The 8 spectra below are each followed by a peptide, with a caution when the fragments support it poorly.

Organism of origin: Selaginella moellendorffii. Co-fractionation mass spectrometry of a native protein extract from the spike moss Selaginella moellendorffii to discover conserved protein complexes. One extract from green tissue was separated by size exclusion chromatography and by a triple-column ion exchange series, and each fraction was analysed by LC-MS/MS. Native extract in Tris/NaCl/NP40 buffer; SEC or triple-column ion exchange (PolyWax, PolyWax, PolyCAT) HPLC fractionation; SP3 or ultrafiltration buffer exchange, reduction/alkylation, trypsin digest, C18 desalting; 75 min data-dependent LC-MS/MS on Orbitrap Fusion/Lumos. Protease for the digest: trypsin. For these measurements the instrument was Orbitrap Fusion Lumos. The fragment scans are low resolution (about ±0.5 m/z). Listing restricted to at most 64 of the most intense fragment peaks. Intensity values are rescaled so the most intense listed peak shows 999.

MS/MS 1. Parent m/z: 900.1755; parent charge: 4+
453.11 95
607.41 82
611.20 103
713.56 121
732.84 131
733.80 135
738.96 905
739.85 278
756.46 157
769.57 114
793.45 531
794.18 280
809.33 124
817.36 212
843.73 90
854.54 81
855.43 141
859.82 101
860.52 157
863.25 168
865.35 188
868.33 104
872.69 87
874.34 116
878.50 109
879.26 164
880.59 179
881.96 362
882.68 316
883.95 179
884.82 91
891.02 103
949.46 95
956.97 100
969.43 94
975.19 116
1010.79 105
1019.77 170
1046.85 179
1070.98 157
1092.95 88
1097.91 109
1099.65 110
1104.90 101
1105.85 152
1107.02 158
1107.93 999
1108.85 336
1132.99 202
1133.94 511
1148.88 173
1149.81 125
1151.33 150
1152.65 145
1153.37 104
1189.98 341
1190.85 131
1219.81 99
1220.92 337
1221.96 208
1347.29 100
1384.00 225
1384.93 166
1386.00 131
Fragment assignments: none
Best match: no peptide assigned

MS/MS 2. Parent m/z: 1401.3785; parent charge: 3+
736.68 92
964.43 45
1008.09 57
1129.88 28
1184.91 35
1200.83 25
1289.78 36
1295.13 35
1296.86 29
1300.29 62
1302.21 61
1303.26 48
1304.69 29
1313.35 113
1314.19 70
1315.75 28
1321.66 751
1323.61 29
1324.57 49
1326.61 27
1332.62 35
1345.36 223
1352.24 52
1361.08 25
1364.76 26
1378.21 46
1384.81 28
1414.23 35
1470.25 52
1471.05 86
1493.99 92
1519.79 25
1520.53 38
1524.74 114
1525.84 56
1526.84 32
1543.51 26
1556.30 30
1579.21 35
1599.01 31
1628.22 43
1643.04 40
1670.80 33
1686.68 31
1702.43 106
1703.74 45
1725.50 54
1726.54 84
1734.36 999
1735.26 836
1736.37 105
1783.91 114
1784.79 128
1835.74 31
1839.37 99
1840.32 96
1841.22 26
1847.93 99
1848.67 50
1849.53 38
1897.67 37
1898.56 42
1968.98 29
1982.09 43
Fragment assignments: none
Best match: no peptide assigned

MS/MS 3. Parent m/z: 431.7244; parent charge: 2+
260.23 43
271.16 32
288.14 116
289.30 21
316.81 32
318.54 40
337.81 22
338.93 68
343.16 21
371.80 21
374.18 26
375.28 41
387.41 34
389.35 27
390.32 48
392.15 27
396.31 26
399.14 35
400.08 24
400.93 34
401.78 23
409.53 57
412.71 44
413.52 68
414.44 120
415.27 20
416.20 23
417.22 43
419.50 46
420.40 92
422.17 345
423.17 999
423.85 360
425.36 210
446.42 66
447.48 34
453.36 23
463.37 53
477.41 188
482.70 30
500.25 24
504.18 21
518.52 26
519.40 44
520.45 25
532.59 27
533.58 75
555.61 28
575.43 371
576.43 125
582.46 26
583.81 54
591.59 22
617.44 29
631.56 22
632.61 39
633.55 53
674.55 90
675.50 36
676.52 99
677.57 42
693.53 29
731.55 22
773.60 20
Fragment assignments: 375.28 (y3), 446.42 (y4), 575.43 (y5), 676.52 (y6), 417.22 (b3), 260.23 (a2), 389.35 (a3), 288.14 (b2 or y2), 423.17 (prec-H2O++), 576.43 (y5 isotope), 677.57 (y6 isotope)
Best match: WTEASLR
Reliability: toss-up, 50%
Next best: anything else, toss-up, 50%

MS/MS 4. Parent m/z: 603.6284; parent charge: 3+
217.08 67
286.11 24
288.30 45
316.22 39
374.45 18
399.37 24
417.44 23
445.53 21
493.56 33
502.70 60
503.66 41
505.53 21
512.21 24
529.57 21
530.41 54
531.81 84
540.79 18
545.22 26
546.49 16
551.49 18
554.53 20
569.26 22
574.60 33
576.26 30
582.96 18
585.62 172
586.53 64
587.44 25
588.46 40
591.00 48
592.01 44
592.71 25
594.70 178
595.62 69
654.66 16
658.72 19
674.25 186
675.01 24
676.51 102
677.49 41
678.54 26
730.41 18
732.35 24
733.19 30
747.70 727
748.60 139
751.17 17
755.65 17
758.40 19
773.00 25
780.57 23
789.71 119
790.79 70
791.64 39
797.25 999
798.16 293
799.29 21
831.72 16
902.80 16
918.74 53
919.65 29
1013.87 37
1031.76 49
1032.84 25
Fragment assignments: 512.21 (y4), 674.25 (y12++), 747.70 (y13++), 797.25 (y14++), 217.08 (b2), 316.22 (b3)
Best match: SEVFGDISSFLDDHIK
Reliability: very likely, 90%
Elemental formula: C81H121N19O28; Bond coverage: 4 of 15; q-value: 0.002

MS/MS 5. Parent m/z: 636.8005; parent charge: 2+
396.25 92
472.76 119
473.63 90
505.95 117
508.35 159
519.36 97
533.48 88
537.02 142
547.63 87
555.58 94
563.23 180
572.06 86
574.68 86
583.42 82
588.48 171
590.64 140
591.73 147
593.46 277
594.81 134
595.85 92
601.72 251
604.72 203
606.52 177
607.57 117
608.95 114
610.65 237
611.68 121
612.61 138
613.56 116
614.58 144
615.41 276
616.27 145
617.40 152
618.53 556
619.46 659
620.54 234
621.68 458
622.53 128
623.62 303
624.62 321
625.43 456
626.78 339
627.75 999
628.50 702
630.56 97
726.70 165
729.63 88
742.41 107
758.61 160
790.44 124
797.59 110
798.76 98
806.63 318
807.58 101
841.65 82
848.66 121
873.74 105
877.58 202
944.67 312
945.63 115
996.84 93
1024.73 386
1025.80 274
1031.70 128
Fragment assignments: 519.36 (y5), 806.63 (y8), 877.58 (y9), 1024.73 (y10), 396.25 (b3), 841.65 (b8), 627.75 (prec-H2O++), 807.58 (y8 isotope), 1025.80 (y10 isotope)
Best match: TM(+15.99)FAGETSASVR
Reliability: long shot, 30%
Next best: anything else, likely, 70%

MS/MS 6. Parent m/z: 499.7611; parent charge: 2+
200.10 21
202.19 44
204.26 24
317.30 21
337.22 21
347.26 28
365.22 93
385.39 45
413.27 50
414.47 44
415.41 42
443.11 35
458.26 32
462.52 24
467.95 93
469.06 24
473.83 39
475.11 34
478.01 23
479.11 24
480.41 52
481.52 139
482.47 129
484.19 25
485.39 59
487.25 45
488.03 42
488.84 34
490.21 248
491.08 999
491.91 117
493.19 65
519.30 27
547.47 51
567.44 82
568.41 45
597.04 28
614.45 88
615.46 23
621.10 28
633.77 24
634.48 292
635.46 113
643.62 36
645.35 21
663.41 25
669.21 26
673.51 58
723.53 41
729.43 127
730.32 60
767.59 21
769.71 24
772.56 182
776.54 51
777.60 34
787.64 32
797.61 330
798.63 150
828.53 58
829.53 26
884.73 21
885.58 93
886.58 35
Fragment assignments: 547.47 (y5), 634.48 (y6), 797.61 (y7), 202.19 (b2), 365.22 (b3), 337.22 (a3), 491.08 (prec-H2O++), 798.63 (y7 isotope)
Best match: NSYSSLVTK
Reliability: long shot, 35%
Next best: anything else, likely, 65%

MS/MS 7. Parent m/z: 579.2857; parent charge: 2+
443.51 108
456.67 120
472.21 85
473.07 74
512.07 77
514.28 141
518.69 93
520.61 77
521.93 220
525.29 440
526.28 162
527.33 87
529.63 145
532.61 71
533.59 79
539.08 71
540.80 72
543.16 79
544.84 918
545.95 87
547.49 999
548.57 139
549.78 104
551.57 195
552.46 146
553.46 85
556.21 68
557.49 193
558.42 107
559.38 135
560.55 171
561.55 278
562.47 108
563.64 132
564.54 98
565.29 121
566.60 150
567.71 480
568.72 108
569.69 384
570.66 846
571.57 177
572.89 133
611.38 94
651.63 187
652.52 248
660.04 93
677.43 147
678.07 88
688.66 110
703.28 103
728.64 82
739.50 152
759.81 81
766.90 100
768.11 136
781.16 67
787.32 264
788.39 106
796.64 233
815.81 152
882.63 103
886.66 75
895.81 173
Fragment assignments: 739.50 (y6), 796.64 (y7), 895.81 (y8), 533.59 (b5), 882.63 (b8), 570.66 (prec-H2O++)
Best match: DM(+15.99)VGNHLVEK
Reliability: toss-up, 55%
Next best: anything else, toss-up, 45%

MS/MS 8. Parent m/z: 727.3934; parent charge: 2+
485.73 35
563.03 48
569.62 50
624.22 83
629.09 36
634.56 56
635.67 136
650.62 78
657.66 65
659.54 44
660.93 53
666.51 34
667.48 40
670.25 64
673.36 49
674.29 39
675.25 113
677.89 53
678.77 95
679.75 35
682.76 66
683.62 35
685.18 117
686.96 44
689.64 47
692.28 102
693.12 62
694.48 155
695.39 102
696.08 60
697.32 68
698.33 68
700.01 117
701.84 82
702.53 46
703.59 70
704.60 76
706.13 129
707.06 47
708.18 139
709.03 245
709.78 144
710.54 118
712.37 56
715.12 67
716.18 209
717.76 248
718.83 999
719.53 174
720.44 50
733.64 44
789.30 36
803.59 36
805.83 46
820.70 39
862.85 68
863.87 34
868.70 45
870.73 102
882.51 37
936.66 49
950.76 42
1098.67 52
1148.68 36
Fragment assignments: 870.73 (y8), 1098.67 (y10), 718.83 (prec-H2O++)
Best match: QVQEVHVTTSLGR
Reliability: long shot, 30%
Next best: anything else, likely, 70%